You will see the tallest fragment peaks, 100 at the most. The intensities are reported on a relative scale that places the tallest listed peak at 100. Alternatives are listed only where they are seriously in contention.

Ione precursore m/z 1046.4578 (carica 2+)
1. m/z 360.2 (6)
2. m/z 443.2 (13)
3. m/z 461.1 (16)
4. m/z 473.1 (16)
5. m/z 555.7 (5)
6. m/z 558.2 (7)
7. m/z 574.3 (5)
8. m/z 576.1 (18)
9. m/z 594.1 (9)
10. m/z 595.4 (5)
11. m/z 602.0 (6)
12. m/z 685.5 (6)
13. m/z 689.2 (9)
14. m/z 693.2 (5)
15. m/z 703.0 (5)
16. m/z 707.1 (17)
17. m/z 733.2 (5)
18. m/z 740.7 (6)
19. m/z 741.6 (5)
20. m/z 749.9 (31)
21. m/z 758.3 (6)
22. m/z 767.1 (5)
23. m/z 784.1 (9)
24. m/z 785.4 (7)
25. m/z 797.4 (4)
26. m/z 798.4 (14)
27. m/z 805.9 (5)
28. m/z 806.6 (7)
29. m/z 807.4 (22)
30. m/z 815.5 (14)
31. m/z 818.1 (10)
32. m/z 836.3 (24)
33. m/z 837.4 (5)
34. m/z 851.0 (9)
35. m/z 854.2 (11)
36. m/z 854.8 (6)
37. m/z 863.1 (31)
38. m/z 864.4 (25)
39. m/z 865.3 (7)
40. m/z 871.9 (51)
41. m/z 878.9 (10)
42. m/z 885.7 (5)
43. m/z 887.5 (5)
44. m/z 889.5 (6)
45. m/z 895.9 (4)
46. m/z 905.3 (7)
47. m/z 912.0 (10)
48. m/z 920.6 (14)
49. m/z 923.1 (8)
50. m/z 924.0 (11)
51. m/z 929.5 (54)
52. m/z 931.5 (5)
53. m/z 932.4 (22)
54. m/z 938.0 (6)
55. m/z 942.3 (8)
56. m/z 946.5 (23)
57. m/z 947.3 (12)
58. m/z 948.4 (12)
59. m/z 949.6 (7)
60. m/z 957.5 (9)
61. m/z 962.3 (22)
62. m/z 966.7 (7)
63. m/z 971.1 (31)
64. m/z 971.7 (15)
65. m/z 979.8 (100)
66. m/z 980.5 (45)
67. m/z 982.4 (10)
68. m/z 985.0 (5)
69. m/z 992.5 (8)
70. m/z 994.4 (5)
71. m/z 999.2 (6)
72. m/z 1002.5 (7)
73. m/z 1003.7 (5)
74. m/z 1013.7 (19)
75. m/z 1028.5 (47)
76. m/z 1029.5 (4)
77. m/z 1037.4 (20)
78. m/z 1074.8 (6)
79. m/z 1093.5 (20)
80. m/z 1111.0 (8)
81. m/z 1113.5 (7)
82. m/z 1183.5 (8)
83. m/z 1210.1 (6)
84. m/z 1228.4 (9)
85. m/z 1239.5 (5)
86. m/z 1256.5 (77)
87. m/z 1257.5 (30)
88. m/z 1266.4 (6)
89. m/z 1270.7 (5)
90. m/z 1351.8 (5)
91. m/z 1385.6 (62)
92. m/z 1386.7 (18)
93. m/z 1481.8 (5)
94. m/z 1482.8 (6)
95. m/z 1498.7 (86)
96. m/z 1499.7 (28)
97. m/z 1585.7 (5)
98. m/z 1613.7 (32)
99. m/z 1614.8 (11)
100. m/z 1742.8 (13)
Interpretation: DIYDK[+229.1629]DNYELDEDTD - near certain
PTMs: a TMT 6/10/11-plex tag on K5
Molecular formula: C86[13C]4H131N18[15N]O38
Error: +0.2 ppm
Bond coverage: 12 of 14
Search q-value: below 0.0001
Taxon: Homo sapiens
Peak labels: {"594.1": "y5", "707.1": "y6", "836.3": "y7", "999.2": "y8", "1113.5": "y9", "1228.4": "y10", "1585.7": "y11", "851.0": "y12^2", "932.4": "y13^2", "864.4": "b5", "1093.5": "b7", "1256.5": "b8", "1385.6": "b9", "1498.7": "b10", "749.9": "b10^2", "1613.7": "b11", "807.4": "b11^2", "1742.8": "b12", "871.9": "b12^2", "929.5": "b13^2", "461.1": "y4-H2O", "576.1": "y5-H2O", "689.2": "y6-H2O", "962.3": "b6-NH3", "1239.5": "b8-NH3", "1037.4": "prec-H2O^2", "837.4": "y7 isotope", "865.3": "b5 isotope", "1257.5": "b8 isotope", "1386.7": "b9 isotope", "1499.7": "b10 isotope", "1614.8": "b11 isotope"}

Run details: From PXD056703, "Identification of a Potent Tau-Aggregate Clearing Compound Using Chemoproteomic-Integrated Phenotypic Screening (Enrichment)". Origin (species): Homo sapiens. Sample details: strain: SH-SY5Y; material: cell lysate; extract: streptavidin enrichment of probe-labelled proteins. Cleavage enzyme: trypsin. MS instrument: Orbitrap Fusion Lumos | fragmentation: CID. Low-resolution MS/MS; allow 0.5 m/z on fragment masses.